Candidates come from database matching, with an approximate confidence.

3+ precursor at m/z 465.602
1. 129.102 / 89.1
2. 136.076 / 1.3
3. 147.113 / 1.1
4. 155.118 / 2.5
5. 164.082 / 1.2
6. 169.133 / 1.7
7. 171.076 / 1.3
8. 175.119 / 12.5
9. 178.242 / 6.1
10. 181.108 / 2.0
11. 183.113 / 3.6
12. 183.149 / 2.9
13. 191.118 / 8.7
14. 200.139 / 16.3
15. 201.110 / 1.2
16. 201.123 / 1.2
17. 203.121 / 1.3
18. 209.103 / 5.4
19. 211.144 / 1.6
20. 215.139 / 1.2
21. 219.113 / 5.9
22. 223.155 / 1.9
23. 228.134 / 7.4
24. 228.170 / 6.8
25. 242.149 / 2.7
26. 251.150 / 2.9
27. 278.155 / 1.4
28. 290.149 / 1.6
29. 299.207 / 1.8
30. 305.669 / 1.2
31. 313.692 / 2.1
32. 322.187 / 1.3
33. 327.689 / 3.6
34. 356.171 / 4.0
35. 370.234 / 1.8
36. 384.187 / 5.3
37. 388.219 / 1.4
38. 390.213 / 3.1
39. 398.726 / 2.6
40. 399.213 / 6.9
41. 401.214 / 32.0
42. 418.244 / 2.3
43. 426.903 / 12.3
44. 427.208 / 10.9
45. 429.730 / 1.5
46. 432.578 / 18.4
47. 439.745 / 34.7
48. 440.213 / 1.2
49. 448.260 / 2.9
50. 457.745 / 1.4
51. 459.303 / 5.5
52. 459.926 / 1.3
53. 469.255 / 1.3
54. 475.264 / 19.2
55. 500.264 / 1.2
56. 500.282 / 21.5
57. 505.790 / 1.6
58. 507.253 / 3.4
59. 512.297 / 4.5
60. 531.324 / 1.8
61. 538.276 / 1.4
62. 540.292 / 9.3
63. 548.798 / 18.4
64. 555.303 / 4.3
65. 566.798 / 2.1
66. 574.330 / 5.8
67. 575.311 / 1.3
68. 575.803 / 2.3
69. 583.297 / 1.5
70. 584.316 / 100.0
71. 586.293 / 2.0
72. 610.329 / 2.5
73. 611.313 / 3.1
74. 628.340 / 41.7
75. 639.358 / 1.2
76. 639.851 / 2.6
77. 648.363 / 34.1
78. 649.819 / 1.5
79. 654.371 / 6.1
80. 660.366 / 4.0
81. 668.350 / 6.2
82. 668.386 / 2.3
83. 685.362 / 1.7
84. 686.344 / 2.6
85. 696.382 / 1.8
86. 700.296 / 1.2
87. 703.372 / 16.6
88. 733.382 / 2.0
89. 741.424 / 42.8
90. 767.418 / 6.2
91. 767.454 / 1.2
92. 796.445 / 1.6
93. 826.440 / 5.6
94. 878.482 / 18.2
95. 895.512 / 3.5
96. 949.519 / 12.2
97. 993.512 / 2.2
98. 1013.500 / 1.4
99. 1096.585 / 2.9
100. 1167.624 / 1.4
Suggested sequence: VKAFAHLQVPER (near certain, 99%)
Elemental formula: C64H103N19O16
Cleavages seen: 10 of 11
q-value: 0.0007
Neutral mass: 1393.784 Da
Order taken from the database: P10-E11
Ion assignments:
175.119 → y1
181.108 → internal AH-28
191.118 → internal AF-28
200.139 → internal KA
201.110 → y3^2
209.103 → internal AH
211.144 → b2-17
219.113 → internal AF
223.155 → internal HL-28
228.134 → internal QV
228.170 → b2
242.149 → internal LQ
251.150 → internal HL
290.149 → internal AFA
299.207 → b3
305.669 → y5-18^2
322.187 → internal AHL
327.689 → b6^2
356.171 → internal FAH
384.187 → y3-17
401.214 → y3
418.244 → internal KAFA
427.208 → internal AFAH
432.578 → y11^3
439.745 → y7^2
448.260 → b8^2
459.926 → precursor-17^3
469.255 → internal FAHL
475.264 → y8^2
500.282 → y4
548.798 → y9^2
575.311 → y10-18^2
575.803 → y10-17^2
584.316 → y10^2
610.329 → y5-18
611.313 → y5-17
628.340 → y5
639.358 → y11-18^2
639.851 → y11-17^2
648.363 → y11^2
654.371 → b6
741.424 → y6
767.454 → b7
878.482 → y7
895.512 → b8
949.519 → y8
1096.585 → y9
1167.624 → y10

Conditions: Material from Homo sapiens was analysed. Sarkosyl fractionation of cortex; soluble tau immunoprecipitated (HJ8.7), insoluble pellet urea-solubilised; trypsin digestion; nanoLC C18, Orbitrap Fusion Lumos, DDA HCD for PTMs and SureQuant PRM with AQUA peptides for isoforms. Recorded for this sample: material: post mortem brain cortex. Proteolysis: trypsin. Instrument: Orbitrap Fusion Lumos, HCD.